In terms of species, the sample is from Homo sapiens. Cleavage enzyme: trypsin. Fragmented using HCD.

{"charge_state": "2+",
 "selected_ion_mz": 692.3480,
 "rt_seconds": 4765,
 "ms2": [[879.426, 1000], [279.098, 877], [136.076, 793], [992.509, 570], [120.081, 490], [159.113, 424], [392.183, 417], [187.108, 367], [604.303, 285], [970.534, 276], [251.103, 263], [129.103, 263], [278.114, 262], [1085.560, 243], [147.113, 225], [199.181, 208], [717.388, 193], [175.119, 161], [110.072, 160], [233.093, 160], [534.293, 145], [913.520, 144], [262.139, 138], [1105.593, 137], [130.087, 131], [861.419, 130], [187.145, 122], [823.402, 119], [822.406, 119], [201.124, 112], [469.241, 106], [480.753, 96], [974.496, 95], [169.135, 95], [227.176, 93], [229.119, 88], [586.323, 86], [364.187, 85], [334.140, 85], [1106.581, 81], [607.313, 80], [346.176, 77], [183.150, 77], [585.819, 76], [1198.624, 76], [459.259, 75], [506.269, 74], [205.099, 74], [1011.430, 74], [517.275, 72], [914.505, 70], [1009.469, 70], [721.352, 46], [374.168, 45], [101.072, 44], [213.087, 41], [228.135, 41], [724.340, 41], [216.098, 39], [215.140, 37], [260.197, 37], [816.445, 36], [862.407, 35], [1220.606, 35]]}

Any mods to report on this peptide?
Yes, the peptide is modified: deamidation on N2.

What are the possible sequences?
YN[Deamidated]ILGTNTIMDK (confidence 99%)

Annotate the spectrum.
129.103 y1-H2O | 130.087 y1-NH3 | 136.076 imm(Y) | 147.113 y1 | 187.145 int. TI-CO | 199.181 int. IL-CO | 201.124 int. N[Deamidated]I-CO | 215.140 int. TI | 216.098 int. TN | 227.176 int. IL | 229.119 int. N[Deamidated]I | 251.103 a2 | 262.139 y2 | 279.098 b2 | 364.187 a3 | 374.168 b3-H2O | 392.183 b3 | 506.269 y4 | 607.313 y5 | 721.352 y6 | 822.406 y7 | 823.402 y7 13C | 861.419 y8-H2O | 862.407 y8-NH3 | 879.426 y8 | 974.496 b9-NH3 | 992.509 y9 | 1105.593 y10

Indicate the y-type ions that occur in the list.
y1, y2, y4, y5, y6, y7, y8, y9 and y10.

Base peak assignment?
The ion observed at m/z 879.426 is y8. It represents the last 8 residues (GTNTIMDK), charge 1+.

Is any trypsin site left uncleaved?
Count: 0.

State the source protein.
Heterogeneous nuclear ribonucleoprotein U (HNRNPU, Q00839), residues 525 to 536.